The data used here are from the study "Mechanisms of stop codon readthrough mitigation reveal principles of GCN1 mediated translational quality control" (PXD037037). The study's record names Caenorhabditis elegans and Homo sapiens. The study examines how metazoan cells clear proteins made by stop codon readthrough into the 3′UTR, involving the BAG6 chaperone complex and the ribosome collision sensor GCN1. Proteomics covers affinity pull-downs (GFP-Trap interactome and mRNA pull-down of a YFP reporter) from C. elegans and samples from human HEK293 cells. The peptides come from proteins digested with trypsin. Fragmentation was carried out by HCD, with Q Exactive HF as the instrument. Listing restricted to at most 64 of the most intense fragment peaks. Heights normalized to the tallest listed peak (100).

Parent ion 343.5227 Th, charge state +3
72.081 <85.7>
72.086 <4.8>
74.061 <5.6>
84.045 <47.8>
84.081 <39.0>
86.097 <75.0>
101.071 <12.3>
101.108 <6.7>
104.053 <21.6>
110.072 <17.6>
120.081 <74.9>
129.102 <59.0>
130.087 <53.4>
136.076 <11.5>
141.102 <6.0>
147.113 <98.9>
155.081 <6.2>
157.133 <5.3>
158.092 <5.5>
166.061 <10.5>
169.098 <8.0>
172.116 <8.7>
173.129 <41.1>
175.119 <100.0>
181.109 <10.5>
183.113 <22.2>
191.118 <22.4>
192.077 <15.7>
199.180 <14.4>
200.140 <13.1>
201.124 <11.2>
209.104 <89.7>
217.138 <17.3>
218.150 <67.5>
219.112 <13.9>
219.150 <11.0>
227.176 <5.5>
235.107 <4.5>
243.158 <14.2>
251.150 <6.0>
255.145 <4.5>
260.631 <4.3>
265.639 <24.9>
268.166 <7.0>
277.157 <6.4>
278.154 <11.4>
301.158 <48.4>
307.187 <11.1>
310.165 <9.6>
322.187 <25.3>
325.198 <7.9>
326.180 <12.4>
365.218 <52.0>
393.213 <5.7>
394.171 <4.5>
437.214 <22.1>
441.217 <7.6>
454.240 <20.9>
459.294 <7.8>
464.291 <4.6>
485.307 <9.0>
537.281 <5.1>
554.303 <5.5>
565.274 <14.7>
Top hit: AHIDQVFAK
Confidence in the match: 0.99
Mods: none
Bond coverage: 7 of 8
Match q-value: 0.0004
Protein: Adenylate kinase (let-754, P34346)
Position in protein: 232-240
Taxon: Caenorhabditis elegans
Residues whose order the peaks leave open: A1-H2
Peaks accounted for: 147.113 -> y1; 209.104 -> b2; 72.081 -> imm. V; 86.097 -> imm. L/I; 120.081 -> imm. F; 218.150 -> y2; 129.102 -> y1-H2O; 130.087 -> y1-NH3; 365.218 -> y3; 84.045 -> imm. Q-NH3; 84.081 -> imm. K-NH3; 322.187 -> b3; 183.113 -> y3++; 437.214 -> b4; 110.072 -> imm. H; 565.274 -> b5; 219.112 -> b4++; 200.140 -> y2-H2O; 101.071 -> imm. Q; 201.124 -> y2-NH3; 181.109 -> a2; 101.108 -> imm. K; 251.150 -> internal HI; 74.061 -> y1++; 537.281 -> a5; 464.291 -> y4